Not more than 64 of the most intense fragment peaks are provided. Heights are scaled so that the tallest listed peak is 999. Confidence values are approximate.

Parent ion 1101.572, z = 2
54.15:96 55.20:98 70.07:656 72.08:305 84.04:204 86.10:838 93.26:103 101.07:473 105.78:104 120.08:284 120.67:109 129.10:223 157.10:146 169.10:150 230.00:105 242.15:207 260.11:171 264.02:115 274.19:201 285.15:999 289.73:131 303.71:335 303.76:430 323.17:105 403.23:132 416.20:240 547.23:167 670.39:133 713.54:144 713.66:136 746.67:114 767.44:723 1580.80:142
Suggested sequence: GVQMMLDAVVDYLPGPLEVR (confidence 0.90)
Elemental formula: C98H160N24O29S2 | Theoretical neutral mass: 2201.1224 Da | Intensity explained: 66% | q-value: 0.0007 | Source protein: Elongation factor G (fusA, A0A3F3HA15) | Residues the ladder does not order: G1-V2, L6-L13, G15-L17, V19-R20
Peak identities: y(2)+ (274.19); y(3)+ (403.23); y(6)+ (670.39); y(7)+ (767.44); b(2)+ (157.10); b(3)+ (285.15); b(4)+ (416.20); b(5)+ (547.23); a(2)+ (129.10); internal QM (260.11); P immonium (70.07); V immonium (72.08); E-H2O immonium (84.04); L/I immonium (86.10); Q immonium (101.07)

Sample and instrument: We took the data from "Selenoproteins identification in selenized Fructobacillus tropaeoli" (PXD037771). Species: Fructobacillus tropaeoli. The study examines how the lactic acid bacterium Fructobacillus tropaeoli CRL 2034 makes selenoproteins. Cells were grown with 0 or 5 ppm selenium, and their cell-free extracts were separated by size-exclusion chromatography with selenium detection by ICP-MS. The main selenium peak was then digested and analysed by shotgun proteomics. Sample details: strain: CRL 2034; material: cell-free extract; medium: MRSf; time: 24 h growth; extract: size-exclusion chromatography selenium peak fraction, trypsin digest. Proteolytic enzyme: trypsin. How were the spectra acquired? On Q Exactive HF, using HCD.